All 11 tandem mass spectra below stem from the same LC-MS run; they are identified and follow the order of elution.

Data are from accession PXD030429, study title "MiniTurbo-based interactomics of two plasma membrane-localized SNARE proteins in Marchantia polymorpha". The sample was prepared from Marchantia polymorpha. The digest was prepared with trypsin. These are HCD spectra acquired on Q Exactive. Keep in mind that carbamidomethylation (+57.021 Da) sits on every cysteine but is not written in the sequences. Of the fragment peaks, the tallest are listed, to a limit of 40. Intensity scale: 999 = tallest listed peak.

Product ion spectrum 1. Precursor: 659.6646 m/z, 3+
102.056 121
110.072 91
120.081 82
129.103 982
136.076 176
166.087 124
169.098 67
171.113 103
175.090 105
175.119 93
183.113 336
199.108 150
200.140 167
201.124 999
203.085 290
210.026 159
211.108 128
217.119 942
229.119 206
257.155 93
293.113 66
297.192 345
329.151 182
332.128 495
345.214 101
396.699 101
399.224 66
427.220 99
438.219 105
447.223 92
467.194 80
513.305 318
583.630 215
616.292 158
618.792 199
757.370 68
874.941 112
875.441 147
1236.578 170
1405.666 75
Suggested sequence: EVPTEVVHETVEDPAKPT (0.90)
Fragment annotation: 217.12: y2; 345.21: y3; 513.31: y5; 257.16: y5^2+; 757.37: y7; 874.94: y16^2+; 583.63: y16^3+; 229.12: b2; 427.22: b4; 199.11: y2-H2O; 399.22: y4-NH3; 211.11: b2-H2O; 102.06: a1; 201.12: a2; 169.10: internal-PA; 200.14: internal-AK; 297.19: internal-PAK; 110.07: Imm-H; 875.44: y16^2+ isotope

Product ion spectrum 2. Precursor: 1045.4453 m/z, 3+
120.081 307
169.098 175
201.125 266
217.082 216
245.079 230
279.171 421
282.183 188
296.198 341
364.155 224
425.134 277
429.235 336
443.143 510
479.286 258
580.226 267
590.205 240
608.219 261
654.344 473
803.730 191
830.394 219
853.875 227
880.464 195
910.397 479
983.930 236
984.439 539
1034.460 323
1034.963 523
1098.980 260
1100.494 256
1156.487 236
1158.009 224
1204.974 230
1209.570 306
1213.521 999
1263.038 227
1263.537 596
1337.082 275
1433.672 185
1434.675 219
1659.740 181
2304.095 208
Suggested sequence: EDTDFVNDETFGGSEEISNEERAEQER with an M+2 precursor (0.85)
Fragment annotation: 910.40: y16^2+; 983.93: y17^2+; 1034.46: y18^2+; 1098.98: y19^2+; 1156.49: y20^2+; 1213.52: y21^2+; 1263.04: y22^2+; 245.08: b2; 608.22: b5; 443.14: b4-H2O; 590.21: b5-H2O; 217.08: a2; 580.23: a5; 120.08: Imm-F; 984.44: y17^2+ isotope; 1034.96: y18^2+ isotope; 1263.54: y22^2+ isotope

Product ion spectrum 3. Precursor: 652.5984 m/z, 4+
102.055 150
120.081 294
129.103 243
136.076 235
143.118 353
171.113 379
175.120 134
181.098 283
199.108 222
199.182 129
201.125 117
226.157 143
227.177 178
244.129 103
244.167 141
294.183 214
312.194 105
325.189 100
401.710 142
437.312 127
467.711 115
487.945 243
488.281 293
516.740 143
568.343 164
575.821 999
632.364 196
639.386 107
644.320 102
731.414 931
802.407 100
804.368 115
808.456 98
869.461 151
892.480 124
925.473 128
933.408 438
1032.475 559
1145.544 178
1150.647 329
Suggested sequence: GDFQRAEEVLPTIPKEHLNSVAR with an M+1 precursor (0.90)
Fragment annotation: 175.12: y1; 1150.65: y10; 575.82: y10^2+; 632.36: y11^2+; 731.41: y13^2+; 487.95: y13^3+; 804.37: b7; 933.41: b8; 1032.48: b9; 516.74: b9^2+; 869.46: prec^3+; 143.12: internal-VA-CO; 171.11: internal-VA; 181.10: internal-PT-H2O; 199.11: internal-PT; 226.16: internal-PK; 294.18: internal-LPT-H2O; 312.19: internal-LPT; 102.06: Imm-E; 120.08: Imm-F; 488.28: y13^3+ isotope

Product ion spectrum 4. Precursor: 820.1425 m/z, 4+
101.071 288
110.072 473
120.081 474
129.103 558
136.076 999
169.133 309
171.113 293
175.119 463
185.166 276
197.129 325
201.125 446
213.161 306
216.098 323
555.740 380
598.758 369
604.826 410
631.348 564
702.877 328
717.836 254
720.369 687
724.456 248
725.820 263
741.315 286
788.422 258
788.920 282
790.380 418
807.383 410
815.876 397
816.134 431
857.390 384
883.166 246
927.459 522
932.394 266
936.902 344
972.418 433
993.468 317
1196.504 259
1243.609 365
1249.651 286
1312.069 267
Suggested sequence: RDDERLPAAALPVGGGYGGVESHDSYNNFGR with an M+1 precursor (0.90)
Fragment annotation: 175.12: y1; 857.39: y7; 972.42: y8; 1196.50: y10; 598.76: y10^2+; 741.32: y13^2+; 936.90: y18^2+; 604.83: b11^2+; 702.88: b13^2+; 788.42: b16^2+; 807.38: b24^3+; 110.07: Imm-H; 120.08: Imm-F; 136.08: Imm-Y; 788.92: b16^2+ isotope

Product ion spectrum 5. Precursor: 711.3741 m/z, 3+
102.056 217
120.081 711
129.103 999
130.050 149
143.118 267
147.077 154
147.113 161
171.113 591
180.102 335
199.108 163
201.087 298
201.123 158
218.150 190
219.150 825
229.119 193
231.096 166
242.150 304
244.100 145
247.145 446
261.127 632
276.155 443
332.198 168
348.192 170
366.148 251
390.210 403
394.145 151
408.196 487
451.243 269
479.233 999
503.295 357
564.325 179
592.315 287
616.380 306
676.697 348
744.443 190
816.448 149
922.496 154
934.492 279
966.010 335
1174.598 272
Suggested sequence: AEALRDSSSVEELQIIGTGR with an M+1 precursor (0.90)
Fragment annotation: 390.21: y4; 503.30: y5; 616.38: y6; 744.44: y7; 966.01: y18^2+; 201.09: b2; 102.06: Imm-E

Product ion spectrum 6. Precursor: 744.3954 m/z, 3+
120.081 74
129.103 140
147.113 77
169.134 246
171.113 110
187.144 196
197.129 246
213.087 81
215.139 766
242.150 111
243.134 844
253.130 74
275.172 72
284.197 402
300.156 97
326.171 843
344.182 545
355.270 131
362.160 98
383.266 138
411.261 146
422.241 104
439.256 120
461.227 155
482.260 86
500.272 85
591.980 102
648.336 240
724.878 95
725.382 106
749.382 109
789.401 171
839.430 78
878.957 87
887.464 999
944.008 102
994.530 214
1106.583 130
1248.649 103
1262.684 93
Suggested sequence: IETLPVEWGVTQKTPEFQK with an M+1 precursor (0.99)
Fragment annotation: 147.11: y1; 275.17: y2; 422.24: y3; 648.34: y5; 749.38: y6; 1106.58: y9; 1262.68: y11; 724.88: y12^2+; 789.40: y13^2+; 887.46: y15^2+; 944.01: y16^2+; 994.53: y17^2+; 243.13: b2; 344.18: b3; 129.10: y1-H2O; 878.96: y15-NH3^2+; 326.17: b3-H2O; 439.26: b4-H2O; 215.14: a2; 169.13: internal-PV-CO; 197.13: internal-PV; 411.26: internal-TLPV; 120.08: Imm-F; 725.38: y12^2+ isotope

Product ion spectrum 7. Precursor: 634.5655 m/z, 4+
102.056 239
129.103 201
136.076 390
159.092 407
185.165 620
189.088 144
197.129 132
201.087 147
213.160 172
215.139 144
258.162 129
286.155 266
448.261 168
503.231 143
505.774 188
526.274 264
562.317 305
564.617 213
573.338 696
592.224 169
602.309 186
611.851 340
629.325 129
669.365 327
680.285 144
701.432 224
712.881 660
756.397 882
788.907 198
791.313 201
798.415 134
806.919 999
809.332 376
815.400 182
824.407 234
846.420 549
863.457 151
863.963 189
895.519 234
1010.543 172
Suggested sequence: QMYWAEITSSDVLDGHKPITSR with an M+1 precursor (0.99)
Fragment annotation: 573.34: y5; 701.43: y6; 895.52: y8; 448.26: y8^2+; 1010.54: y9; 505.77: y9^2+; 562.32: y10^2+; 611.85: y11^2+; 669.37: y12^2+; 712.88: y13^2+; 756.40: y14^2+; 806.92: y15^2+; 863.46: y16^2+; 680.29: b5; 809.33: b6; 798.42: y15-NH3^2+; 592.22: b4-NH3; 185.17: internal-VL-CO; 189.09: internal-TS; 197.13: internal-IT-H2O; 201.09: internal-AE; 213.16: internal-VL; 215.14: internal-IT; 102.06: Imm-E; 136.08: Imm-Y; 159.09: Imm-W; 863.96: y16^2+ isotope

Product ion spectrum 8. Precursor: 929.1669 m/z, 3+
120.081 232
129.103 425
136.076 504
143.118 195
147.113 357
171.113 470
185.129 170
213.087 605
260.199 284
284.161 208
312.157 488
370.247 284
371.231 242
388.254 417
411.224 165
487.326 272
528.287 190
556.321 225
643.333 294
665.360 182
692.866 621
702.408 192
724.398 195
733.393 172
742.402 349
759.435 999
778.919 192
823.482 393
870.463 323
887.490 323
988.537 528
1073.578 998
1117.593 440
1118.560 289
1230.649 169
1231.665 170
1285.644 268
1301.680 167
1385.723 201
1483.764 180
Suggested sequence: AVASARPAVSYPDVVALETQGGSAVQLK with an M+1 precursor (0.99)
Fragment annotation: 147.11: y1; 260.20: y2; 388.25: y3; 487.33: y4; 702.41: y7; 759.44: y8; 887.49: y9; 988.54: y10; 1117.59: y11; 1230.65: y12; 171.11: b2; 556.32: b6; 724.40: b8; 823.48: b9; 1073.58: b11; 1285.64: b13; 643.33: b13^2+; 692.87: b14^2+; 1483.76: b15; 742.40: b15^2+; 129.10: y1-H2O; 370.25: y3-H2O; 371.23: y3-NH3; 870.46: y9-NH3; 528.29: b11-H2O^2+; 733.39: b15-H2O^2+; 143.12: a2; 185.13: internal-AL; 213.09: internal-PD; 312.16: internal-PDV; 411.22: internal-PDVV; 136.08: Imm-Y

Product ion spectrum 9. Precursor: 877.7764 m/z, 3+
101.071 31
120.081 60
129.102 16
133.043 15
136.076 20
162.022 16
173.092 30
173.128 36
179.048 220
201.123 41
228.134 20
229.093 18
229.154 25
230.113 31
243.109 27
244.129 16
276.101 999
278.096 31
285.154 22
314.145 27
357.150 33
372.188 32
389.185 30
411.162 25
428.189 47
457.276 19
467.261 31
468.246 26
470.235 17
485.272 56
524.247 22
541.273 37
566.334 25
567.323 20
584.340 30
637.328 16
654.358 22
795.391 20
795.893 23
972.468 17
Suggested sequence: TVGNIVTGDDLQTQFIINNQALPC (0.90)
Fragment annotation: 179.05: y1; 276.10: y2; 389.19: y3; 201.12: b2; 372.19: b4; 485.27: b5; 584.34: b6; 972.47: b10; 467.26: b5-H2O; 468.25: b5-NH3; 566.33: b6-H2O; 173.13: a2; 457.28: a5; 228.13: internal-NI; 229.09: internal-NN; 230.11: internal-QT; 243.11: internal-NQ; 285.15: internal-GNI; 314.15: internal-NQA; 357.15: internal-NNQ; 428.19: internal-NNQA; 470.24: internal-INNQ; 101.07: Imm-Q; 120.08: Imm-F; 133.04: Imm-C(cam)

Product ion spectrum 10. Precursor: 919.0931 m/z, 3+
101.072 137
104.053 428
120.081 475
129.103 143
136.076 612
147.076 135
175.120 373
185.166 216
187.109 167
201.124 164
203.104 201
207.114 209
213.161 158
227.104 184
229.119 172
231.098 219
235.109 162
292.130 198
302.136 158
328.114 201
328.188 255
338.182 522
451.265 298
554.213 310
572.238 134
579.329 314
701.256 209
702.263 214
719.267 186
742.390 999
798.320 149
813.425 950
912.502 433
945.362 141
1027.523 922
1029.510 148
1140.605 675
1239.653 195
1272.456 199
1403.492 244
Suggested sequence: SFSSYM(ox)PEPDDMLVLDVAYQIYR (0.99)
Fragment annotation: 175.12: y1; 338.18: y2; 451.27: y3; 579.33: y4; 742.39: y5; 813.43: y6; 912.50: y7; 1027.52: y8; 1140.61: y9; 1239.65: y10; 235.11: b2; 572.24: b5; 719.27: b6; 945.36: b8; 1272.46: b11; 1403.49: b12; 701.26: b6-H2O; 798.32: b7-H2O; 207.11: a2; 185.17: internal-LV-CO; 201.12: internal-LD-CO; 213.16: internal-LV; 227.10: internal-PE; 229.12: internal-LD; 292.13: internal-YQ; 328.11: internal-PDD; 328.19: internal-VLD; 554.21: internal-PEPDD; 101.07: Imm-Q; 104.05: Imm-M; 120.08: Imm-F; 136.08: Imm-Y

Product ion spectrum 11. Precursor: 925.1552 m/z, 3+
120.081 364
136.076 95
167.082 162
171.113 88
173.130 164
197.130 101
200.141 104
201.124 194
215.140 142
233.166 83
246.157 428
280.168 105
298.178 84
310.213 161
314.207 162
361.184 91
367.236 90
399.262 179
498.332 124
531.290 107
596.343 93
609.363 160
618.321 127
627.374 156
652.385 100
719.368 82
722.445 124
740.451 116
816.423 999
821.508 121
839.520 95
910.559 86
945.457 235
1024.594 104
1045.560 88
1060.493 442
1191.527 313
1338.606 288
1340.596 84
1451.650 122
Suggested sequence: LTIAVELVANPSIIFMDEPTSGLDAR with an M+1 precursor (0.99)
Fragment annotation: 246.16: y2; 361.18: y3; 531.29: y5; 618.32: y6; 719.37: y7; 816.42: y8; 945.46: y9; 1060.49: y10; 1191.53: y11; 1338.61: y12; 215.14: b2; 399.26: b4; 498.33: b5; 627.37: b6; 740.45: b7; 839.52: b8; 910.56: b9; 1024.59: b10; 197.13: b2-H2O; 310.21: b3-H2O; 609.36: b6-H2O; 722.45: b7-H2O; 821.51: b8-H2O; 171.11: internal-AV; 173.13: internal-SI-CO; 201.12: internal-SI; 280.17: internal-PSI-H2O; 298.18: internal-PSI; 314.21: internal-SII; 120.08: Imm-F